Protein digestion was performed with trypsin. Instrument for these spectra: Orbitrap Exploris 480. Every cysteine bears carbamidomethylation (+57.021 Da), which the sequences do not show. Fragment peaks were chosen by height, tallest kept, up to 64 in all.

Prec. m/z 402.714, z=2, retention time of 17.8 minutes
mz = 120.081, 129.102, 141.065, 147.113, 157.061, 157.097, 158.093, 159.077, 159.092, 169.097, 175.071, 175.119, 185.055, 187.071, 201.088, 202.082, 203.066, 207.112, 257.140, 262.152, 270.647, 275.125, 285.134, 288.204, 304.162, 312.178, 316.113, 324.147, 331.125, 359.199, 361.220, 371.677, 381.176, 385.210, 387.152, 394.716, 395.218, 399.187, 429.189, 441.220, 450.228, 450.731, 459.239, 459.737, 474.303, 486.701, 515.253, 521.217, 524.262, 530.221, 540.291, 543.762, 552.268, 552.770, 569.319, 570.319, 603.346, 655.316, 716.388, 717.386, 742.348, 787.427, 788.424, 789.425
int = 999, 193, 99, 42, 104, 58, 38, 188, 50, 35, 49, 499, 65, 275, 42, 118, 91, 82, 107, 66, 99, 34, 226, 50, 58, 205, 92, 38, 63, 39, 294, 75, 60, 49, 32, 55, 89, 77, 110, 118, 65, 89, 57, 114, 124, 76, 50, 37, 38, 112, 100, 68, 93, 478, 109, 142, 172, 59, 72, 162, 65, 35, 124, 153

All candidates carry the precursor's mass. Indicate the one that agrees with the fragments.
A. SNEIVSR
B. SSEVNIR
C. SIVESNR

A - SNEIVSR. Matched b and y fragment ions: 9 for A, 5 for B and 3 for C.

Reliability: 99%
Assigned peaks: y1 = 175.12, y3 = 361.22, y5 = 603.35, y6 = 717.39, y4 = 474.30, b2 = 202.08, y2 = 262.15, b2-NH3 = 185.06, b3 = 331.13, y6++ = 359.20, y1-NH3 = 158.09